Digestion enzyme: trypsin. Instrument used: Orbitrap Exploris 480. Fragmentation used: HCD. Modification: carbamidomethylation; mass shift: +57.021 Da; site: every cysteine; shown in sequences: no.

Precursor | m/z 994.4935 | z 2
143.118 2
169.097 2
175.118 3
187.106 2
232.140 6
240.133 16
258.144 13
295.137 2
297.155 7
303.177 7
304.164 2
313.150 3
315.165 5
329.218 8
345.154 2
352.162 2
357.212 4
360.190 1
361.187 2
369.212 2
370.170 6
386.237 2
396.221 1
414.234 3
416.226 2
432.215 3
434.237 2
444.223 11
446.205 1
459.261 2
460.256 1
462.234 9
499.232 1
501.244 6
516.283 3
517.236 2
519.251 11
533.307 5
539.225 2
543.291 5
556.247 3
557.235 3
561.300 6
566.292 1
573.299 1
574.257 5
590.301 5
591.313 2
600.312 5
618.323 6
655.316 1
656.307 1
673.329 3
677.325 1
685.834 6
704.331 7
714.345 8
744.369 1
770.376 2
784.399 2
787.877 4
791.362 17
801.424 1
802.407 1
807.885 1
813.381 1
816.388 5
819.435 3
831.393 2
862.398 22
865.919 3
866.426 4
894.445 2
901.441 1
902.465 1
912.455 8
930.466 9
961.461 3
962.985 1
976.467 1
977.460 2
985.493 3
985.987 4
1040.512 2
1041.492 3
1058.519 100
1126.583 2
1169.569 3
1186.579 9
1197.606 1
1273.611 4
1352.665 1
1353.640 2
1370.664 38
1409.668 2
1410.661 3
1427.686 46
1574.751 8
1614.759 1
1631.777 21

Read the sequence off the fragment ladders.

The 2+ precursor ion, m/z 994.4935, has neutral mass 1986.972 Da.

y ladder from the C-terminus, baseline water + proton = 19.018:
y1 175.118: +156.100 = R
y2 232.140: +57.022 = G
y3 303.177: +71.037 = A
y4 432.215: +129.038 = E
y5 519.251: +87.036 = S
y7 704.331: +185.080 = a gap (could be A + N, or G + Q, in either order)
y8 791.362: +87.031 = S
y9 862.398: +71.036 = A
y10 961.461: +99.063 = V
y11 1058.519: +97.058 = P
y12 1186.579: +128.060 = Q
y13 1273.611: +87.032 = S
y14 1370.664: +97.053 = P
y15 1427.686: +57.022 = G
y16 1574.751: +147.065 = F
y17 1631.777: +57.026 = G
Going from the last y ion to the whole peptide (MH+): 356.20 = a gap, left open

b ladder, starting at 1.007 for a proton, read from the N-terminus:
b? 187.106: +186.099 = a gap (could be W, or S + V, in either order)
b? 258.144: +71.038 = A
b? 357.212: +99.068 = V
b? 414.234: +57.022 = G
b? 561.300: +147.066 = F
b? 618.323: +57.023 = G
b? 802.407: +184.084 = a gap (could be P + S, in either order)
b? 930.466: +128.059 = Q
b? 1126.583: +196.117 = a gap (could be P + V, in either order)

From these steps alone: [186.099 Da]AVGFGPSQPVAS[185.080 Da]SEAGR.

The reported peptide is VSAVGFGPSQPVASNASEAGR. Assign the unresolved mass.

Gap 186.099 -> VS (186.100)
Gap 185.080 -> NA (185.080)
The whole peptide comes to 1986.976 Da, against 1986.972 measured.

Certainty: 0.99
Fragment assignments: [(169.10, "b2-H2O"), (175.12, "y1"), (187.11, "b2"), (232.14, "y2"), (240.13, "b3-H2O"), (258.14, "b3"), (295.14, "int(PSQ-H2O)"), (303.18, "y3"), (304.16, "int(VGF)"), (313.15, "int(PSQ)"), (315.17, "int(SAVG)"), (329.22, "a4"), (357.21, "b4"), (361.19, "int(VGFG)"), (370.17, "int(GPSQ)"), (386.24, "a5"), (396.22, "b5-H2O"), (414.23, "b5"), (432.22, "y4"), (501.24, "y5-H2O"), (519.25, "y5"), (533.31, "a6"), (543.29, "b6-H2O"), (561.30, "b6"), (600.31, "b7-H2O"), (618.32, "b7"), (677.33, "y14-NH3++"), (685.83, "y14++"), (704.33, "y7"), (714.35, "y15++"), (784.40, "b9-H2O"), (787.88, "y16++"), (791.36, "y8"), (802.41, "b9"), (816.39, "y17++"), (862.40, "y9"), (865.92, "y18++"), (866.43, "y18++ iso1"), (901.44, "y19++"), (902.47, "a10"), (912.46, "b10-H2O"), (930.47, "b10"), (961.46, "y10"), (985.49, "precursor-H2O++"), (985.99, "precursor-NH3++"), (1040.51, "y11-H2O"), (1041.49, "y11-NH3"), (1058.52, "y11"), (1126.58, "b12"), (1186.58, "y12"), (1273.61, "y13"), (1353.64, "y14-NH3"), (1370.66, "y14"), (1409.67, "y15-H2O"), (1410.66, "y15-NH3"), (1427.69, "y15"), (1574.75, "y16"), (1614.76, "y17-NH3"), (1631.78, "y17")]